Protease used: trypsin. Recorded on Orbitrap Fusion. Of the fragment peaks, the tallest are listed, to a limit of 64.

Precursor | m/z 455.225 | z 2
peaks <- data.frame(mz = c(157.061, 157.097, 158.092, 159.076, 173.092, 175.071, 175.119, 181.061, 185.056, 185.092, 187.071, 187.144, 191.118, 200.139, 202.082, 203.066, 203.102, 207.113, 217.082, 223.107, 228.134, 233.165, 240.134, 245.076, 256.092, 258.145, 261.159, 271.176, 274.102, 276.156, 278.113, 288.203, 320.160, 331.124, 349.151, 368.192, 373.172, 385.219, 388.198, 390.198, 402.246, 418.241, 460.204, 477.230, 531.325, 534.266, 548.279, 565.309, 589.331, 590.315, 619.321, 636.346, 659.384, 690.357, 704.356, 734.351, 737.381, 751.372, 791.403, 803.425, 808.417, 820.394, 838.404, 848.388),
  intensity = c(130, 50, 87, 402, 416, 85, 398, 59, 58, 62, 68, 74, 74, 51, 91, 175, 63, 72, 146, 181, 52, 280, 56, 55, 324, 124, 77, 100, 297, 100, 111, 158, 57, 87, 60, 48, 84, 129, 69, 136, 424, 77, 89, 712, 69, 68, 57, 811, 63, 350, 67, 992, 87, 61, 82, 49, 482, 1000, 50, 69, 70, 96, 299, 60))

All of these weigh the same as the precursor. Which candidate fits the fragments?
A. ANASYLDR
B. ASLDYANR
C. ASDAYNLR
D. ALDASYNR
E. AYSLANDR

C, that is, ASDAYNLR. Count of matched b and y ions: 2 for A, 4 for B, 9 for C, 2 for D and 2 for E.

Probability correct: 0.99
Peaks accounted for: {"175.12": "y1", "288.20": "y2", "402.25": "y3", "565.31": "y4", "636.35": "y5", "751.37": "y6", "838.40": "y7", "159.08": "b2", "274.10": "b3", "158.09": "y1-NH3", "271.18": "y2-NH3", "385.22": "y3-NH3", "548.28": "y4-NH3", "619.32": "y5-NH3", "734.35": "y6-NH3", "820.39": "y7-H2O", "256.09": "b3-H2O", "175.07": "internal SD-CO", "185.06": "internal SD-H2O", "187.07": "internal DA", "200.14": "internal NL-CO", "203.07": "internal SD", "228.13": "internal NL", "278.11": "internal YN", "349.15": "internal AYN"}
Probable second peptide in the scan: TAFISNEK, charge 2, m/z 455.24; its peaks: b2 173.09, y2 276.16, b3 320.16, y3 390.20, y4 477.23, y5 590.32, y6 737.38, y7 808.42